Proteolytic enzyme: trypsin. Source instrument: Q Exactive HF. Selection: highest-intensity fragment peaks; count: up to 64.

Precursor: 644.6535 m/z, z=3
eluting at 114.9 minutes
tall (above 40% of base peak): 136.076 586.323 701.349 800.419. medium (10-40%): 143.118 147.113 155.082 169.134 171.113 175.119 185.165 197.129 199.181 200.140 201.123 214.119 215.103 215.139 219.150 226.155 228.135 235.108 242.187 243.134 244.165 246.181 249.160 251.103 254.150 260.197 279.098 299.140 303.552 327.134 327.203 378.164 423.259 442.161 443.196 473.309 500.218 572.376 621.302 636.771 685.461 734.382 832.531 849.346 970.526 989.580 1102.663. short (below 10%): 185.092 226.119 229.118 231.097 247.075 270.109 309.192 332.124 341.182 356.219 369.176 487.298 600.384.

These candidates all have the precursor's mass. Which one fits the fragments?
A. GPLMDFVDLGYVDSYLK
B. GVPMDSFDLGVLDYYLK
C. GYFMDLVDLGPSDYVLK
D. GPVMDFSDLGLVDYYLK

Which one? D, GPVMDFSDLGLVDYYLK. The number of matched b and y ions is 4 for A, 9 for B, 2 for C and 11 for D.

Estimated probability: 99%
Peak identities: 136.08 = Y immonium | 701.35 = y5 | 800.42 = y6 | 586.32 = y4 | 260.20 = y2 | 147.11 = y1 | 155.08 = b2 | 970.53 = y8 | 254.15 = b3 | 378.16 = VDY internal | 423.26 = y3 | 442.16 = DYY internal | 500.22 = b5 | 849.35 = b8 | 443.20 = PVMD internal | 226.16 = a3 | 242.19 = y2-H2O